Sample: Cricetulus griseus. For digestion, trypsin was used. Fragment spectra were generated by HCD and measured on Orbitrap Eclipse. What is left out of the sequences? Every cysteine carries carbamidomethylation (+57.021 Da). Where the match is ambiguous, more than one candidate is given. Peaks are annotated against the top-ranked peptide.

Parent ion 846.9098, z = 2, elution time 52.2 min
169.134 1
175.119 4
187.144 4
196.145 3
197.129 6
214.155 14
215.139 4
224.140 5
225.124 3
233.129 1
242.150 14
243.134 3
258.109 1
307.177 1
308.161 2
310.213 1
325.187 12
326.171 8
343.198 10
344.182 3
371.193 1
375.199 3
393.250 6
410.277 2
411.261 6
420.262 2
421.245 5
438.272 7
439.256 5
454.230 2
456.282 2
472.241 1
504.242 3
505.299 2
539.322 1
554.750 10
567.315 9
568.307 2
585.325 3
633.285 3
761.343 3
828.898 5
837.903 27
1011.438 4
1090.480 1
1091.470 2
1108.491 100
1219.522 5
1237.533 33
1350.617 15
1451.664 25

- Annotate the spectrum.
  y1 +R (175.119); y3 +AE (375.199); y4 +E (504.242); y5 +E (633.285); y6 +Q (761.343); y8 +YS (1011.438); y9 +P (1108.491); y9^2 (554.750); y10 +E (1237.533); y11 +I (1350.617); y12 +T (1451.664); b2 +QL (242.150); b3 +T (343.198); b4 +I (456.282); b5 +E (585.325); y9-18 (1090.480); y9-17 (1091.470); y10-18 (1219.522); b2-18 (224.140); b2-17 (225.124); b3-18 (325.187); b3-17 (326.171); b4-18 (438.272); b4-17 (439.256); b5-18 (567.315); a2 (214.155); precursor-18^2 (837.903); internal LT-28 (187.144); internal LT-18 (197.129); internal LT (215.139); internal IE (243.134); internal QE (258.109); internal TIE (344.182)

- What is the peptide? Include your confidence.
  QLTIEPYSQEEAER
Reliability: 99%

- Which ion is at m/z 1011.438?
  At m/z 1011.438 the ion is y8, which denotes the last 8 residues (YSQEEAER), charge 1+.